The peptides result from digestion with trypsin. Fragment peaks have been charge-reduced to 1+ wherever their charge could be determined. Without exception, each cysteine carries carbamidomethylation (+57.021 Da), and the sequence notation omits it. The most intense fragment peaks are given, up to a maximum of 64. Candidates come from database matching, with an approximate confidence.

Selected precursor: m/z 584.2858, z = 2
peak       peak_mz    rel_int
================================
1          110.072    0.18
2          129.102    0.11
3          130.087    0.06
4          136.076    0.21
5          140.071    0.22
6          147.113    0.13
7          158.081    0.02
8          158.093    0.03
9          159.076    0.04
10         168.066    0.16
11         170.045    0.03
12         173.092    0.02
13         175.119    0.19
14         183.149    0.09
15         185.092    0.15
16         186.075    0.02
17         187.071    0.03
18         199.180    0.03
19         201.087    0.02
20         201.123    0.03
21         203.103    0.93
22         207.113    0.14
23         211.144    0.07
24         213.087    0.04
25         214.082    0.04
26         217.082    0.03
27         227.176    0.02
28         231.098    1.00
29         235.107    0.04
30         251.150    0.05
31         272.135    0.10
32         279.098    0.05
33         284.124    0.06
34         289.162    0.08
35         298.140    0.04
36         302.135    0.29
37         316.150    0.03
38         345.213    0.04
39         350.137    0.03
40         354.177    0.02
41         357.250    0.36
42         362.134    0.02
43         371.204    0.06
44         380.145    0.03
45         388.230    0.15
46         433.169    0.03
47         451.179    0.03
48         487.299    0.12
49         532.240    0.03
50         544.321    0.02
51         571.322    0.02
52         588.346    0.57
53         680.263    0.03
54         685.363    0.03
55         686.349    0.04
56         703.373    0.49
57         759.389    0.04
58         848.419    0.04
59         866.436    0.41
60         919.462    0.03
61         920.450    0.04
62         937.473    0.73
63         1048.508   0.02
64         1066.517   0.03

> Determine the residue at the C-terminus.
Arginine, R.

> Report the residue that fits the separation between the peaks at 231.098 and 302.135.
Gap of 71.037 observed, consistent with residue mass 71.037 for alanine (A).

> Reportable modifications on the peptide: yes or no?
No, none to report.

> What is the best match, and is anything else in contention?
TEAYDTVVNR (99%)

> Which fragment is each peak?
* 175.119 = y1
* 289.162 = y2
* 388.230 = y3
* 487.299 = y4
* 588.346 = y5
* 703.373 = y6
* 866.436 = y7
* 937.473 = y8
* 1066.517 = y9
* 231.098 = b2
* 302.135 = b3
* 158.093 = y1-NH3
* 272.135 = y2-NH3
* 371.204 = y3-NH3
* 571.322 = y5-NH3
* 685.363 = y6-H2O
* 686.349 = y6-NH3
* 848.419 = y7-H2O
* 919.462 = y8-H2O
* 920.450 = y8-NH3
* 1048.508 = y9-H2O
* 213.087 = b2-H2O
* 284.124 = b3-H2O
* 203.103 = a2
* 173.092 = internal EA-CO
* 201.087 = internal EA
* 201.123 = internal TV
* 207.113 = internal AY-CO
* 217.082 = internal DT
* 235.107 = internal AY
* 279.098 = internal YD
* 298.140 = internal DTV-H2O
* 316.150 = internal DTV
* 350.137 = internal AYD
* 362.134 = internal YDT-H2O
* 380.145 = internal YDT
* 451.179 = internal AYDT
* 136.076 = immonium Y

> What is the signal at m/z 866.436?
m/z: 866.436 | Ion: y7 | Description: the last 7 residues (YDTVVNR), charge 1+

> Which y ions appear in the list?
y1, y2, y3, y4, y5, y6, y7, y8 and y9.